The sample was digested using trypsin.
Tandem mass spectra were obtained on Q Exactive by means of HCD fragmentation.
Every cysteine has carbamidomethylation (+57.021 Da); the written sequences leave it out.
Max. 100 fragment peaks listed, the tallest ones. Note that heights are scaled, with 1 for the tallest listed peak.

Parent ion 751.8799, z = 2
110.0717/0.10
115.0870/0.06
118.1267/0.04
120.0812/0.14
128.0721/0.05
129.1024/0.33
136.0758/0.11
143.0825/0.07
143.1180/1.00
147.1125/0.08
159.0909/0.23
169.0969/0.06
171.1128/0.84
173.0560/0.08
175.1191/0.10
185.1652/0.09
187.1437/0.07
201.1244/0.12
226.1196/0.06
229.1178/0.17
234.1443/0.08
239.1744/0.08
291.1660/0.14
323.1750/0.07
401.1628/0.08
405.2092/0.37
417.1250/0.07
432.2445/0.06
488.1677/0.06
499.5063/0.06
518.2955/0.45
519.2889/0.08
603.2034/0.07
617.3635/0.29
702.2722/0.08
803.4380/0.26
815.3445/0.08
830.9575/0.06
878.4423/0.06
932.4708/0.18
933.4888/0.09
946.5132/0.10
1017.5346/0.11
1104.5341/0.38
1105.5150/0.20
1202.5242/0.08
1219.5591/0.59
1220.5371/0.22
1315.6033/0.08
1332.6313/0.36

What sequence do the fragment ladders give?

The precursor is at m/z 751.8799, its charge is 2+, and its neutral mass is 1501.745 Da.

y-ion ladder, read starting at the C-terminus, from H2O plus a proton (19.018):
y1 147.1125: +128.0947 = K
y2 234.1443: +87.0318 = S
y3 291.1660: +57.0217 = G
y4 405.2092: +114.0432 = N
y5 518.2955: +113.0863 = L/I
y6 617.3635: +99.0680 = V
y7 803.4380: +186.0745 = W
y8 932.4708: +129.0328 = E
y10 1104.5341: +172.0633 = a gap that could be D + G
y11 1219.5591: +115.0250 = D
y12 1332.6313: +113.0722 = L/I
Delta (MH+ - last y): 170.12 = a gap that could be A + V, or G + L/I

What the steps support is <170.12>LD<172.0633>EWVLNGSK; they leave the rest open. L = Leu or Ile.

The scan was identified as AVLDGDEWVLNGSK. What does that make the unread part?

AV weighs 170.106, for the gap of 170.12.
GD weighs 172.048, for the gap of 172.0633.
Peptide mass: 1501.741 Da (calculated).

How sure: very strong, 99%
Interpreted peaks: y1-H2O (129.10) | a2 (143.12) | y1 (147.11) | Imm-W (159.09) | b2 (171.11) | int DG (173.06) | int LD-CO (201.12) | int LD (229.12) | y2 (234.14) | y3 (291.17) | y4 (405.21) | int DGDE (417.13) | y5 (518.30) | y6 (617.36) | y7 (803.44) | y8 (932.47) | y10 (1104.53) | y11-NH3 (1202.52) | y11 (1219.56) | y12-NH3 (1315.60) | y12 (1332.63)